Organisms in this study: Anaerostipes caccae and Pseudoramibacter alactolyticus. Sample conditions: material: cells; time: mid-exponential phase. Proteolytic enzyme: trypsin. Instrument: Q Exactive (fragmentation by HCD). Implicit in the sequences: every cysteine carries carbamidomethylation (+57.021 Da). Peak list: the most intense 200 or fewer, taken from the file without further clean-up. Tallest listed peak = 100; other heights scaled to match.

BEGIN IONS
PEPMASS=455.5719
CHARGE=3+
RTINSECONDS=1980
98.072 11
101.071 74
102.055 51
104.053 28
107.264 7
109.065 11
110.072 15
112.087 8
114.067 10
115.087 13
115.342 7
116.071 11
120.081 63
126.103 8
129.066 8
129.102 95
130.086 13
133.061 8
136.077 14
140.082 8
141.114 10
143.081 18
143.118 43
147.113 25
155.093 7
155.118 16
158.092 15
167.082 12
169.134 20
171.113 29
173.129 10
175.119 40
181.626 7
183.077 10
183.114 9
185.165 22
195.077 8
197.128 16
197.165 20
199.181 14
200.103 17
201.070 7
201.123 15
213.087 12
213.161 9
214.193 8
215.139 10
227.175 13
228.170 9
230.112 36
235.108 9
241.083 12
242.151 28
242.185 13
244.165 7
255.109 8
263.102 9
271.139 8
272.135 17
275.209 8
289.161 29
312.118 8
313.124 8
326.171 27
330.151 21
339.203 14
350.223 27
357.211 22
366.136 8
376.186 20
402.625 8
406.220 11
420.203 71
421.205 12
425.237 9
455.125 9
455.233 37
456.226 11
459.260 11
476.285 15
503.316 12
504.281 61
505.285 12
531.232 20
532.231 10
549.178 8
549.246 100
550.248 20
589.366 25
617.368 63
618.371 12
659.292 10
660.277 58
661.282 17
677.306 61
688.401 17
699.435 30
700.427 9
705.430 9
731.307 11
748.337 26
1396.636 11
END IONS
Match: KLDFLAQEMNR
Match probability: 0.99
Mods: none; Molecular formula: C59H97N17O18S; Calculated monoisotopic mass: 1363.6918 Da; Share of listed intensity explained: 53%; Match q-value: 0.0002; From protein: TIGR00255 family protein (ANACAC_01880, B0ME85)
Peak assignments:
- immonium Q, 101.071
- immonium E, 102.055
- immonium M, 104.053
- immonium R-NH3, 112.087
- immonium F, 120.081
- y1-NH3, 158.092
- y1, 175.119
- int AQ, 200.103
- a2, 214.193
- int DF-CO, 235.108
- b2, 242.185
- int DF, 263.102
- y2-NH3, 272.135
- y2, 289.161
- y5-H2O++, 330.151
- b3-H2O, 339.203
- b3, 357.211
- int LDF, 376.186
- y3, 420.203
- y3 13C, 421.205
- a4, 476.285
- b4, 504.281
- b4 13C, 505.285
- y4-H2O, 531.232
- y4-H2O 13C, 532.231
- y4, 549.246
- y4 13C, 550.248
- a5, 589.366
- b5, 617.368
- b5 13C, 618.371
- y5-H2O, 659.292
- y5-NH3, 660.277
- y5-NH3 13C, 661.282
- y5, 677.306
- b6, 688.401
- y6-NH3, 731.307
- y6, 748.337